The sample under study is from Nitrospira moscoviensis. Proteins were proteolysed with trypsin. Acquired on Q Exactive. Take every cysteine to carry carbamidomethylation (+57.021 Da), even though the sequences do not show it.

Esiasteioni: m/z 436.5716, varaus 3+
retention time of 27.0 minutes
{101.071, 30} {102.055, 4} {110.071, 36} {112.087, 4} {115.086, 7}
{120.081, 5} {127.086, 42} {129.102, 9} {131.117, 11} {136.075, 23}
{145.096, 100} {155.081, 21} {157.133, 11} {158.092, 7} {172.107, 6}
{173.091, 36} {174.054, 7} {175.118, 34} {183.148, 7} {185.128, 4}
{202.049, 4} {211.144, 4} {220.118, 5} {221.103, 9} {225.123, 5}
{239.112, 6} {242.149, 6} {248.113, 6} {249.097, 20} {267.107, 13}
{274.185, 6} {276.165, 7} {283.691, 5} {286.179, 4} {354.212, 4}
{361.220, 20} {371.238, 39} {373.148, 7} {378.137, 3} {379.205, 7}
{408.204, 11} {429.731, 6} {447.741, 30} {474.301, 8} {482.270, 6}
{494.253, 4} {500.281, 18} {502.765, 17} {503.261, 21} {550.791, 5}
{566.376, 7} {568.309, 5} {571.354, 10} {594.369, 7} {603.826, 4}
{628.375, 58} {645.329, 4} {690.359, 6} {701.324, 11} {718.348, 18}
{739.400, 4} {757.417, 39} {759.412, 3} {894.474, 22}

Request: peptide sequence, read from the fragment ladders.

Precursor at m/z 436.5716 and 3+, hence neutral mass 1306.693 Da.

y series, C-terminal residue first, counted from water plus a proton (19.018):
y1 175.118: +156.100 = R
y2 274.185: +99.067 = V
y3 361.220: +87.035 = S
y4 474.301: +113.081 = L/I
y5 571.354: +97.053 = P
y6 628.375: +57.021 = G
y7 757.417: +129.042 = E
y8 894.474: +137.057 = H
Last y ion to MH+: 413.23 = a stretch of undetermined residues

Putting the steps together: [gap 413.23]HEGPLSVR. This is not a full sequence. Mass does not tell L from I, so L stands for either.

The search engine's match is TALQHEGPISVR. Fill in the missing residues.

- TALQ: calculated 413.227, observed 413.23
Whole peptide: calculated 1306.699 Da, measured 1306.693.

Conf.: secure
Annotation:
a2 145.10
y6 628.38
y7 757.42
b2 173.09
imm H 110.07
y1 175.12
y8^2+ 447.74
imm Q 101.07
y8 894.47
b2-18 155.08
y9-17^2+ 503.26
y3 361.22
internal HE-18 249.10
y9-18^2+ 502.77
internal HE 267.11
internal AL-28 157.13
y5 571.35
y4 474.30
internal LQH 379.21
internal PI-28 183.15
y1-17 158.09
internal LQ 242.15
y2 274.19
y3-18^2+ 172.11
internal HE-28 239.11
y10^2+ 568.31
imm R-17 112.09
imm E 102.06
y7-18 739.40
y11^2+ 603.83
internal AL 185.13
internal PI 211.14